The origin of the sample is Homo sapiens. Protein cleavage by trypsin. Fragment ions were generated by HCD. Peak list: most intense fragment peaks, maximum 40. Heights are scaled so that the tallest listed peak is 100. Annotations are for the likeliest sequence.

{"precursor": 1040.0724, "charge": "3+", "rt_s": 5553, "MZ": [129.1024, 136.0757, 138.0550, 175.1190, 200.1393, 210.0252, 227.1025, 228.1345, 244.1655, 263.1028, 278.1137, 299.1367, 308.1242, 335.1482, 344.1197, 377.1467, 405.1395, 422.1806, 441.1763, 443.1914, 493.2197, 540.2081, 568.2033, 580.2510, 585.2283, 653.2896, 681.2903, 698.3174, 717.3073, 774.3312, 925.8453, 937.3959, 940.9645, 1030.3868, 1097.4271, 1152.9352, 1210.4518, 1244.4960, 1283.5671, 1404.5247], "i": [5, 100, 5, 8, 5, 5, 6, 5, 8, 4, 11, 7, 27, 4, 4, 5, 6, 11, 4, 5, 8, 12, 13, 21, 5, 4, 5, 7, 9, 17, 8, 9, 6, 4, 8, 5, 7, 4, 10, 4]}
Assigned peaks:
ion	m/z
imm(Y)	136.0757
b3+	308.1242
y5+	580.2510
y7+	774.3312
b5-NH3+	568.2033
y9-H2O++	540.2081
y3+	422.1806
int. YN	278.1137
y6+	717.3073
y8+	937.3959
y4+	493.2197
y1+	175.1190
y9+	1097.4271
y15++	925.8453
b6+	698.3174
y21++	1210.4518
int. PE	227.1025
b6-NH3+	681.2903
y20++	1152.9352
int. NL-CO	200.1393
int. NL	228.1345
b5+	585.2283
int. DGGN	344.1197
y17-NH3++	1030.3868
y10+	1244.4960
int. YYN	441.1763
y2+	335.1482
y11+	1404.5247
Candidates, best first:
1. SGYYNLDGGNPEGC[Carbamidomethyl]TQC[Carbamidomethyl]FC[Carbamidomethyl]YGHSASC[Carbamidomethyl]R isolated at M+1 | high
Elemental formula: C127H181N39O46S4; Backbone bonds with an ion: 16 of 26; Species: Homo sapiens